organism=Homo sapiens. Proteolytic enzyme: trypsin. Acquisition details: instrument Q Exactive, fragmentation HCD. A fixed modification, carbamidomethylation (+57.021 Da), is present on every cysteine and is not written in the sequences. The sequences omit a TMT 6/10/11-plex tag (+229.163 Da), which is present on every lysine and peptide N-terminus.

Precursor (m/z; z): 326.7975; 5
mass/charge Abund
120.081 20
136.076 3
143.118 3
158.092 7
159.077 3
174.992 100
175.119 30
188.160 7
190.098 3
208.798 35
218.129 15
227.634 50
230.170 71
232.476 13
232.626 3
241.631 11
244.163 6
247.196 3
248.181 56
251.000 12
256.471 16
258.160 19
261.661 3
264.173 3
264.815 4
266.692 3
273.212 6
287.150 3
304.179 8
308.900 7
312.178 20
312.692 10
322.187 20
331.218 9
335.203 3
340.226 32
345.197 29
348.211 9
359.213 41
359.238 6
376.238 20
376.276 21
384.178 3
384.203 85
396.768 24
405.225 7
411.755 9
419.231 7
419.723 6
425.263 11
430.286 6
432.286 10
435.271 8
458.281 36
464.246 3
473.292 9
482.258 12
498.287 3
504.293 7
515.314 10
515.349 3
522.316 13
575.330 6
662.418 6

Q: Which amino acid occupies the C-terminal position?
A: Lysine, K.

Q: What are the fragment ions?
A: 120.081 (imm(F)); 218.129 (b3(3+)); 230.170 (tag ion); 256.471 (b4(3+)); 258.160 (b2(2+)); 266.692 (y2(2+)); 331.218 (a1); 340.226 (y3(2+)); 359.213 (b1); 376.276 (y1); 384.203 (b4(2+)); 396.768 (y4(2+)); 419.723 (b5(2+)); 432.286 (y5(2+)); 498.287 (b2-NH3); 515.314 (b2); 515.349 (y2-NH3); 662.418 (y3-NH3)

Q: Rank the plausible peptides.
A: ERHDAIFRK
Posterior probability: 99%

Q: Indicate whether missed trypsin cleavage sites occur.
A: n = 2; after R2 and R8.

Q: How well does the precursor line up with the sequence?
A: Calculated m/z 326.7976 implies an error of -0.3 ppm.